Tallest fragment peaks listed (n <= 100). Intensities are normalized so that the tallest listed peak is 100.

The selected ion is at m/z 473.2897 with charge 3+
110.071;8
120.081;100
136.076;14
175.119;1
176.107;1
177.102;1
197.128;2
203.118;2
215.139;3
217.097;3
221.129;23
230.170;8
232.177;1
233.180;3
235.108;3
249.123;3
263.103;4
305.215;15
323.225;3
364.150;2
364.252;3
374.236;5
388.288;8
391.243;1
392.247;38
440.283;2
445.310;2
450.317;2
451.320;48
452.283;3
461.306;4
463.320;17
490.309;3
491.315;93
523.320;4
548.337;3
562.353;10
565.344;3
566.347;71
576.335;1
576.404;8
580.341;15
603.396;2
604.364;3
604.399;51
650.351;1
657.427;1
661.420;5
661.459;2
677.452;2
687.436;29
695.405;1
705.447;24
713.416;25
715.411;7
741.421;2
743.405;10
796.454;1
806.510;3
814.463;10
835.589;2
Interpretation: [TMTpro]-SVITFDK[TMTpro] (confidence 99%)
Calculated mass: 1416.8474 Da
Precursor mass error: -0.1 ppm
Explained intensity: 80%
Organism: Rattus norvegicus
Stretches of unproven order: none
Fragment ions: 451.320: y1 +K[TMTpro], 566.347: y2 +D, 713.416: y3 +F, 814.463: y4 +T, 392.247: b1 +[TMTpro]-S, 491.315: b2 +V, 604.399: b3 +I, 705.447: b4 +T, 548.337: y2-H2O, 695.405: y3-H2O, 796.454: y4-H2O, 687.436: b4-H2O, 364.252: a1, 463.320: a2, 576.404: a3, 677.452: a4, 197.128: int. IT-H2O, 215.139: int. IT, 221.129: int. TF-CO, 235.108: int. FD-CO, 249.123: int. TF, 263.103: int. FD, 364.150: int. TFD, 120.081: Imm-F, 305.215: tag ion

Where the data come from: The sample was sourced from Rattus norvegicus. Sample details: material: hippocampus; time: young adult (8 weeks old at start); tmt mix: ethanol gavage and water gavage rats; fraction: 11. Proteolysis: trypsin. Instrument for these spectra: Q Exactive HF.